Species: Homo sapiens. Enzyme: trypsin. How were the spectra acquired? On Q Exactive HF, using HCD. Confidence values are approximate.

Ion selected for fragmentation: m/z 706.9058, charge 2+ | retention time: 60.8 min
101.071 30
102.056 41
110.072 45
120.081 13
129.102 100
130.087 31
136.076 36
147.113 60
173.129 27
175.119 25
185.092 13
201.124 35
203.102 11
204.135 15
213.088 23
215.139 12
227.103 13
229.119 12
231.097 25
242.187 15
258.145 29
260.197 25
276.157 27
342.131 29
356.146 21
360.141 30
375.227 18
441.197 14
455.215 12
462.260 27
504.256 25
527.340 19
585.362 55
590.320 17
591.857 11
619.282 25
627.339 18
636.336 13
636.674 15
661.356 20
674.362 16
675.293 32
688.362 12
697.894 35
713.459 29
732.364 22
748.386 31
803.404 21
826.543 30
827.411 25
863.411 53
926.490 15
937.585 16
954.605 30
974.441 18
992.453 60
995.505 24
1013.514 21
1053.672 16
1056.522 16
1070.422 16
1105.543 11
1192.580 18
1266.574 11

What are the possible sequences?
ETEVQLKPLVEK
Chance of being right: 0.99
Competing matches: none

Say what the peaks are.
129.102 = y1-H2O, 147.113 = y1, 585.362 = y5, 102.056 = a1, 697.894 = prec-H2O++, 130.087 = y1-NH3, 826.543 = y7, 101.071 = imm Q, 954.605 = y8, 360.141 = b3, 713.459 = y6, 258.145 = y2-H2O, 342.131 = b3-H2O, 276.157 = y2, 231.097 = b2, 213.088 = b2-H2O, 527.340 = y9++, 375.227 = y3, 937.585 = y8-NH3, 1053.672 = y9, 441.197 = b4-H2O, 591.857 = y10++, 203.102 = a2

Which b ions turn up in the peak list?
b2 and b3.